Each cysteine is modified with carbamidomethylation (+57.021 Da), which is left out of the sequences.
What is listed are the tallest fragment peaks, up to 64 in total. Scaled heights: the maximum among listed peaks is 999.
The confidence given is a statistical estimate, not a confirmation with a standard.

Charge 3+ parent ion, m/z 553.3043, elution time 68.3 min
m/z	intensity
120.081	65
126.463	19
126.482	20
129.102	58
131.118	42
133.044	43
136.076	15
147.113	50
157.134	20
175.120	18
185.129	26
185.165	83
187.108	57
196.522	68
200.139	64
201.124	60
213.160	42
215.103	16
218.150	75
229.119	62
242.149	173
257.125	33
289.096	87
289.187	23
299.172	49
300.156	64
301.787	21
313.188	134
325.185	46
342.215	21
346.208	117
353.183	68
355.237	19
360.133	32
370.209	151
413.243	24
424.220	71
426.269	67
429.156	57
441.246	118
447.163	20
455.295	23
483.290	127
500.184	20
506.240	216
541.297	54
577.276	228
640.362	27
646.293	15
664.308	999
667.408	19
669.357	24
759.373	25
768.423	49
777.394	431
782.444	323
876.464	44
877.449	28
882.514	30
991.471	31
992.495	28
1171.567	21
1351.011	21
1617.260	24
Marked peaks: 147.113 y1 +K; 218.150 y2 +A; 289.187 y3 +A; 346.208 y4 +G; 506.240 y5 +C; 577.276 y6 +A; 664.308 y7 +S; 777.394 y8 +L; 876.464 y9 +V; 242.149 b2 +IQ; 299.172 b3 +G; 370.209 b4 +A; 483.290 b5 +I; 667.408 b7 +AL; 782.444 b8 +D; 129.102 y1-H2O; 200.139 y2-H2O; 201.124 y2-NH3; 646.293 y7-H2O; 759.373 y8-H2O; 353.183 b4-NH3; 342.215 a4; 455.295 a5; 157.134 internal AI-CO; 185.129 internal AI; 185.165 internal VL-CO; 187.108 internal DV-CO; 213.160 internal VL; 215.103 internal DV; 229.119 internal LD; 257.125 internal QGA; 289.096 internal ACG; 300.156 internal ALD; 313.188 internal GAIA; 360.133 internal ACGA; 413.243 internal IALD; 133.044 Imm-C(cam)
Candidate peptides:
  IQGAIALDVLSACGAAK: 99%
Modified residues: only the fixed ones
Formula: C71H124N20O23S
Calculated mass: 1656.8869 Da
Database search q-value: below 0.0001
From protein: CFEM domain-containing protein (SMACR_08019, A0A8S8ZT60)
Location: 731-747
Organism: Sordaria macrospora

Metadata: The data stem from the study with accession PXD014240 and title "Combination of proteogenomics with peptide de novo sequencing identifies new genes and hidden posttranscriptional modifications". The sample was taken from Sordaria macrospora. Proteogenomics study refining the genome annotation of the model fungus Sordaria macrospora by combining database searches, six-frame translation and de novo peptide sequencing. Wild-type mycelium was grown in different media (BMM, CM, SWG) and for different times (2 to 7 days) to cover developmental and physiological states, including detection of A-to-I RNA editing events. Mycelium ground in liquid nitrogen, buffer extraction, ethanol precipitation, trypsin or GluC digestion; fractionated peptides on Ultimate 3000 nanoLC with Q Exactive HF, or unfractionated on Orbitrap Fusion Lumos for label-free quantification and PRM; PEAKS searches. Experimental condition: strain: R19027 (wild type); genotype: wild type; genome: PRJNA391581; material: mycelium; time: 7 days; medium: BMM liquid medium; method: trypsin digestion, pH 8. The digesting enzyme was trypsin.